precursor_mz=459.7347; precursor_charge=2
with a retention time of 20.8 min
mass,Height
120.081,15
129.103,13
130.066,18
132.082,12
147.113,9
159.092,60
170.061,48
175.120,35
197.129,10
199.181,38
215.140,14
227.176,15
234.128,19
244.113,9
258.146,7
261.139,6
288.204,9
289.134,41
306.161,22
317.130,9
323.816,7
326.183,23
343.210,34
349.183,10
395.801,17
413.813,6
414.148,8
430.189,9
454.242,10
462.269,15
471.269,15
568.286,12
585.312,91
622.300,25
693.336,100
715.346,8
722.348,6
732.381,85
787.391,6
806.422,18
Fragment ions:
- 175.120: y1
- 343.210: y3
- 471.269: y4
- 585.312: y5
- 732.381: y6
- 326.183: y3-NH3
- 454.242: y4-NH3
- 568.286: y5-NH3
- 430.189: b3-H2O
- 306.161: a2
- 120.081: imm(F)
- 159.092: imm(W)
Rank 1: WFNQPAR
Certainty: near certain
Mods: none; Elemental formula: C43H59N13O10; Backbone bonds with an ion: 5 of 6; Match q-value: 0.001; Observed mass: 917.455 Da; Cleavage: one end was not made by the enzyme; Stretches of unproven order: P5-A6

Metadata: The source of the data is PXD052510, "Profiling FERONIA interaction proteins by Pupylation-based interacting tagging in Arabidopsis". organism=Arabidopsis thaliana. Experimental condition: strain: Col-0; extract: anti-FLAG immunoprecipitation of pupylated proteins. The peptides come from proteins digested with trypsin. The spectra come from Orbitrap Fusion Lumos, and fragmentation was by HCD.